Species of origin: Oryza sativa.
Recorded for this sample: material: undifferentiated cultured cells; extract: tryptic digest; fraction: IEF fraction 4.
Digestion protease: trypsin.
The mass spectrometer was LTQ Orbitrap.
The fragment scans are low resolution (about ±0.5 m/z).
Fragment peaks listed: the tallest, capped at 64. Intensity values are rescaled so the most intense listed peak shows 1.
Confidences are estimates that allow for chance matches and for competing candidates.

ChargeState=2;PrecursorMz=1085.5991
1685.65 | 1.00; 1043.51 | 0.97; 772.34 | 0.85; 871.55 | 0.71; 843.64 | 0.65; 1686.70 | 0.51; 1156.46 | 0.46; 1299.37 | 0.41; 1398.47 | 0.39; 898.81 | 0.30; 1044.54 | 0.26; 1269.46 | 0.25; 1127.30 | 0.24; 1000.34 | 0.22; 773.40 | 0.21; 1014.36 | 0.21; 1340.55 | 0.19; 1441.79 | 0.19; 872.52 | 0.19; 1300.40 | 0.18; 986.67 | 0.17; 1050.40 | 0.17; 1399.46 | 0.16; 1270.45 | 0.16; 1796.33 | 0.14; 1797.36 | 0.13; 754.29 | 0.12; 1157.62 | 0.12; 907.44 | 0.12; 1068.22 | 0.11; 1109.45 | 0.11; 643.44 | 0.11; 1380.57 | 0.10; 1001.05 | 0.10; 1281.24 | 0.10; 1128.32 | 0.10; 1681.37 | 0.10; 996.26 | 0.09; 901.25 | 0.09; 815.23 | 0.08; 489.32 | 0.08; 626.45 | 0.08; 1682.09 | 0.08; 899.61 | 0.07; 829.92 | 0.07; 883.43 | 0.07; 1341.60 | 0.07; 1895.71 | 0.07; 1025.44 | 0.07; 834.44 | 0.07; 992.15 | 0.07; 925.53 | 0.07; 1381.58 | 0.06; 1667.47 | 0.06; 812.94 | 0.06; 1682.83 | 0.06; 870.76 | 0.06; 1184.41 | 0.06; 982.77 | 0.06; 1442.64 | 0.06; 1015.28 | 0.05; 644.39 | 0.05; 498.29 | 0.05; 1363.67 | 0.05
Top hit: GLWQPFTALLGDVPSVDVKK (confidence 0.99)
Mods: none | Explained intensity: 80% | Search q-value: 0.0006 | Observed mass: 2169.184 Da | Order not fixed by the main ion series: G1-L2, P5-F6, P14-V16, D17-V18
Assigned peaks:
mz,ion
489.32,y4
772.34,y7
871.55,y8
1043.51,y10
1156.46,y11
1269.46,y12
1340.55,y13
1441.79,y14
1685.65,y16
843.64,y16^2
907.44,y17^2
1000.34,y18^2
901.25,b8
1014.36,b9
1127.30,b10
1184.41,b11
1299.37,b12
1398.47,b13
1895.71,b18
754.29,y7-18
1025.44,y10-18
834.44,y16-18^2
883.43,b8-18
996.26,b9-18
1109.45,b10-18
1380.57,b13-18
773.40,y7 iso1
872.52,y8 iso1
1015.28,b9 iso1
1044.54,y10 iso1
1128.32,b10 iso1
1157.62,y11 iso1
1270.45,y12 iso1
1300.40,b12 iso1
1341.60,y13 iso1
1399.46,b13 iso1
1442.64,y14 iso1
1686.70,y16 iso1